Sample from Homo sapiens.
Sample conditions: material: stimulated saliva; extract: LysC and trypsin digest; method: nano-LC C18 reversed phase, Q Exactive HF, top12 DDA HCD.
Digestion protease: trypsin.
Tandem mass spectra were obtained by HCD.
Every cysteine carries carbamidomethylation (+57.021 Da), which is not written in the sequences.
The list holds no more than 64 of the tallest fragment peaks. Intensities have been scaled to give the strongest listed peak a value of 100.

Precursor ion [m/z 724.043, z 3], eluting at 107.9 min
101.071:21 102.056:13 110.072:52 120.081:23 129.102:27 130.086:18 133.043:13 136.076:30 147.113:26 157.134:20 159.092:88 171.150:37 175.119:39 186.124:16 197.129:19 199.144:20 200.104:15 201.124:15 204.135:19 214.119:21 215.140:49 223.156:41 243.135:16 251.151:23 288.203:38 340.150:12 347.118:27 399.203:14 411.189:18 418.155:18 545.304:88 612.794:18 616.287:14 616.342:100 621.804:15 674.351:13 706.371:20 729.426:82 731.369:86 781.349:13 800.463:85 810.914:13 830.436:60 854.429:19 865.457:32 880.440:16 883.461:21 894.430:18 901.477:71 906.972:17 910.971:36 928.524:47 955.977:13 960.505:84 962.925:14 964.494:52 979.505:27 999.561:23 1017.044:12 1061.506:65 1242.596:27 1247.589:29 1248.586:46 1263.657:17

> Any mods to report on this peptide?
No, there is none to report.

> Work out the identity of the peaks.
- 175.12: y1 +R
- 288.20: y2 +L
- 545.30: y5 +GAE
- 616.34: y6 +A
- 729.43: y7 +L
- 800.46: y8 +A
- 928.52: y9 +Q
- 999.56: y10 +A
- 906.97: y17++
- 964.49: y18++ +D
- 243.14: b2 +EL
- 883.46: b8
- 1242.60: b11 +CQA
- 621.80: b11++
- 955.98: y18-NH3++
- 340.15: b3-H2O
- 411.19: b4-H2O
- 865.46: b8-H2O
- 612.79: b11-H2O++
- 102.06: a1
- 215.14: a2
- 200.10: AGA internal
- 101.07: Q immonium
- 133.04: C(cam) immonium

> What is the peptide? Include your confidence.
1) ELDALRGQCQAQALAGAELR | firm